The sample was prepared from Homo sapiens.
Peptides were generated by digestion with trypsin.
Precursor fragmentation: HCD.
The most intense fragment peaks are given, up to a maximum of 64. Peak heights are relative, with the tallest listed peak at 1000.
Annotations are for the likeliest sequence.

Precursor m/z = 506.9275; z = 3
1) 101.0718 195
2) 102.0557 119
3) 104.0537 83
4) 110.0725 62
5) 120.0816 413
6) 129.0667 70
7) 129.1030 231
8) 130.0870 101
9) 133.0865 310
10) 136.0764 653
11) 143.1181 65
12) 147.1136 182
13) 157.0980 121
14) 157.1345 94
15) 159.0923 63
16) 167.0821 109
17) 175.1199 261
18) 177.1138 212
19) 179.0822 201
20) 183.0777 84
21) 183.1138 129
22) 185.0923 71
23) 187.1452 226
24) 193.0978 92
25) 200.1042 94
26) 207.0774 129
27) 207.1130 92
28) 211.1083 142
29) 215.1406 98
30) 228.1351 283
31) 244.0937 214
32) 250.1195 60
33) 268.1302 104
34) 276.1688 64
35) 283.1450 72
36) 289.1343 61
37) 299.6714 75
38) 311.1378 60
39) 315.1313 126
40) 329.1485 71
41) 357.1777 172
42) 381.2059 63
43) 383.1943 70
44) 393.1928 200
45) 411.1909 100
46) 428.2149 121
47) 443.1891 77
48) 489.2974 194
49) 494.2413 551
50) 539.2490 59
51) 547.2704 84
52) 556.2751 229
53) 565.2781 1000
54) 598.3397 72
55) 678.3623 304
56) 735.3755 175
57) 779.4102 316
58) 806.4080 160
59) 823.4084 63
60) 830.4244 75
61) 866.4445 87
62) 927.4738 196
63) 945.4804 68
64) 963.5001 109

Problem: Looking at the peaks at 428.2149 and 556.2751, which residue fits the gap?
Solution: The difference is 128.0602, which corresponds to glutamine (Q), residue mass 128.0586.

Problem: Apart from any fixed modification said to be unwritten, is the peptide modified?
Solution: No modifications to list.

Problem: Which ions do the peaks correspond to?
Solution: 175.1199 y_1, 393.1928 y_3, 494.2413 y_4, 565.2781 y_5, 283.1450 y_5^2, 678.3623 y_6, 779.4102 y_7, 866.4445 y_8, 963.5001 y_9, 228.1351 b_2, 357.1777 b_3, 428.2149 b_4, 556.2751 b_5, 289.1343 y_2-NH3, 547.2704 y_5-H2O, 381.2059 y_7-H2O^2, 945.4804 y_9-H2O, 211.1083 b_2-NH3, 411.1909 b_4-NH3, 539.2490 b_5-NH3, 157.0980 int PS-CO, 167.0821 int PS-H2O, 185.0923 int PS, 187.1452 int TI-CO, 200.1042 int AQ, 215.1406 int TI, 244.0937 int NE, 311.1378 int EAQ-H2O, 315.1313 int NEA, 329.1485 int EAQ, 443.1891 int NEAQ, 101.0718 immonium Q, 102.0557 immonium E, 104.0537 immonium M

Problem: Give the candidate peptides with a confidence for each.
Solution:
#1 LNEAQPSTIATSMR (0.99)